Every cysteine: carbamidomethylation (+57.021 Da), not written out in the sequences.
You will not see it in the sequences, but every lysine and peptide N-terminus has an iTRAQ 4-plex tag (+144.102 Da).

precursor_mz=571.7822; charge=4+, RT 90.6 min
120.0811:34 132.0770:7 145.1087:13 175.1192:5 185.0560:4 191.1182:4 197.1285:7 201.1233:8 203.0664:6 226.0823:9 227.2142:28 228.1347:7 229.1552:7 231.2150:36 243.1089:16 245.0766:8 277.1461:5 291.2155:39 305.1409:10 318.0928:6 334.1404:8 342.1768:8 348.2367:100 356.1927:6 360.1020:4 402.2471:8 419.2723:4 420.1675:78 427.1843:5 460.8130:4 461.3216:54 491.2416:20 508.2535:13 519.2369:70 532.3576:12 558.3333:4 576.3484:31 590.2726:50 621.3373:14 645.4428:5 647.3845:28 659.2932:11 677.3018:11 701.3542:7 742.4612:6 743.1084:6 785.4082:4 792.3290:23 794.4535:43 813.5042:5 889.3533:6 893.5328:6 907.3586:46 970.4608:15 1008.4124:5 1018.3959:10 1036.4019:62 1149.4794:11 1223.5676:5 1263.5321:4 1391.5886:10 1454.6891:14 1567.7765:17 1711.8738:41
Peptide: CDVASDDEINQVFADLGK
Match confidence: confident
Calculated mass: 2283.0933 Da; Matched intensity: 74%; Backbone bonds with an ion: 17 of 17; From protein: Enoyl-[acyl-carrier-protein] reductase [NADH] (fabI, A0A1D3INF0); Location: 63-80; Precursor neutral mass: 2283.100 Da; Order not fixed by the main ion series: none
Labelled peaks: imm. F = 120.0811, intact tag = 145.1087, int. SD-H2O = 185.0560, int. SD = 203.0664, int. IN = 228.1347, int. NQ = 243.1089, int. DE = 245.0766, a(1) = 277.1461, y(1) = 291.2155, b(1) = 305.1409, int. SDD = 318.0928, int. FAD = 334.1404, int. NQV = 342.1768, y(2) = 348.2367, int. INQ = 356.1927, int. DDE = 360.1020, b(2) = 420.1675, y(3) = 461.3216, a(3) = 491.2416, b(3) = 519.2369, y(4)-H2O = 558.3333, y(4) = 576.3484, b(4) = 590.2726, y(5) = 647.3845, b(5)-H2O = 659.2932, b(5) = 677.3018, b(6) = 792.3290, y(6) = 794.4535, b(7)-H2O = 889.3533, b(7) = 907.3586, a(8) = 1008.4124, b(8)-H2O = 1018.3959, b(8) = 1036.4019, b(9) = 1149.4794, b(10) = 1263.5321, b(11) = 1391.5886
Looks chimeric with: ESFIFSDVLLQK/3 at m/z 571.99, with y(2) = 419.2723, b(3) = 508.2535, y(3) = 532.3576, b(4) = 621.3373, y(4) = 645.4428, b(7) = 970.4608

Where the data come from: Origin (species): Neisseria gonorrhoeae. Conditions of this sample: material: cells; medium: GC agar; time: 20 h growth; extract: whole-cell lysate, tryptic peptides; itraq channels: reference strain ATCC 49226 (114) and three cephalosporin-resistant clinical isolates (115, 116, 117). Enzyme used for proteolysis: trypsin. The mass spectrometer used for acquisition was Q Exactive.